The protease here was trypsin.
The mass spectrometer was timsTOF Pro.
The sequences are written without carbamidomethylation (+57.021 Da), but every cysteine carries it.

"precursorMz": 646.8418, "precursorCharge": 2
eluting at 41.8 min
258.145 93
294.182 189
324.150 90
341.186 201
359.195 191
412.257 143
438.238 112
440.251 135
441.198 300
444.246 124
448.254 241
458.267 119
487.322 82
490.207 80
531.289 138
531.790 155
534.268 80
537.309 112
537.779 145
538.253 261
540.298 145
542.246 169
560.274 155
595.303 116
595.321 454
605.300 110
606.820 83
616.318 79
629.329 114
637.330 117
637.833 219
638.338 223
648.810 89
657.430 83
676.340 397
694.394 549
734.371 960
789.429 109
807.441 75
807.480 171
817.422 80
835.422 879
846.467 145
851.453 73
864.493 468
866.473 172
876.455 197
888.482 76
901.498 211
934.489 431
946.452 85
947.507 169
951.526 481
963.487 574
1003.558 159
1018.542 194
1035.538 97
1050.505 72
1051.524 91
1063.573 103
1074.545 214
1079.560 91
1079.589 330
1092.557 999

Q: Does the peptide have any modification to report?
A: No reportable modification.

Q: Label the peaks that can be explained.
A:
294.18 → y(2) +FK
538.25 → y(4) +ED
637.33 → y(5) +V
734.37 → y(6) +P
835.42 → y(7) +T
934.49 → y(8) +V
1035.54 → y(9) +T
1092.56 → y(10) +G
258.15 → b(3) +TVG
359.20 → b(4) +T
458.27 → b(5) +V
817.42 → y(7)-H2O
1074.55 → y(10)-H2O
537.78 → y(10)-H2O²⁺
341.19 → b(4)-H2O
440.25 → b(5)-H2O
866.47 → b(9)-H2O
637.83 → parent-H2O²⁺
638.34 → parent-NH3²⁺
441.20 → internal PVED

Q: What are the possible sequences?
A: TVGTVTPVEDFK - almost certain, 99%